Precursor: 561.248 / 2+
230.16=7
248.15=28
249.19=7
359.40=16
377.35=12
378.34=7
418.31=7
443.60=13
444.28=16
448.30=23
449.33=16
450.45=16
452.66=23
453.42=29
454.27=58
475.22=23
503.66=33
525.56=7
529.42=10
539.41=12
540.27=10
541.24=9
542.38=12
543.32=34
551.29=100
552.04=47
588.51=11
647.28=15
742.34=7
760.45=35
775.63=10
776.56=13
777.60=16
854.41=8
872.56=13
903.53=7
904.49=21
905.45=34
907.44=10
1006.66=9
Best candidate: DVM(+15.99)GDLGNER - confident, 99%
Modified residues: oxidation on M3
Molecular formula: C43H72N14O19S
Calculated mass: 1120.4819 Da
Cleavages seen: 6 of 9
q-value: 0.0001
Neutral mass: 1120.481 Da
Peak labels:
ion	m/z
y3+	418.31
y8++	454.27
y4+	475.22
y9++	503.66
y5+	588.51
b6+	647.28
y7-H2O+	742.34
y7+	760.45
y8+	907.44
y9+	1006.66

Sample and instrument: The sample analysed here came from Verticillium longisporum. Sample conditions: strain: Vl43; material: culture supernatant (exoproteome); medium: simulated xylem medium; time: 4 days in test medium after 4 days pre-culture. Proteolysis was carried out with trypsin. Run on LTQ Orbitrap Velos, fragmented with CID. Low-resolution MS/MS; allow 0.5 m/z on fragment masses.